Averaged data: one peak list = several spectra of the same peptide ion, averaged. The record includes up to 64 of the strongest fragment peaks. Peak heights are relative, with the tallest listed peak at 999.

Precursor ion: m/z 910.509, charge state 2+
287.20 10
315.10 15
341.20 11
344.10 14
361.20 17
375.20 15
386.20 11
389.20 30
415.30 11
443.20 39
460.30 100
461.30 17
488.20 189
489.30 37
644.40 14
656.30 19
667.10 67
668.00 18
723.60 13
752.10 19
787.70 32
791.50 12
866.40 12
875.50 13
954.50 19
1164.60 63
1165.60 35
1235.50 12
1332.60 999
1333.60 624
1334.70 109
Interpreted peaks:
y6+: 644.40
y10+: 1164.60
y12+: 1332.60
y12++: 667.10
y15++: 787.70
b5+: 488.20
a5+: 460.30
b5+ iso1: 489.30
y10+ iso1: 1165.60
y12+ iso1: 1333.60
ID: VFAGIPAPIYFGALIDR
Conf.: high, 99%
Runners-up: nothing close
Formula: C89H134N20O21
Monoisotopic mass: 1819.0032 Da

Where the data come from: Taxonomy: Rattus norvegicus. Fragmentation was carried out by CID. MS2 resolution: low (0.5 m/z tolerance).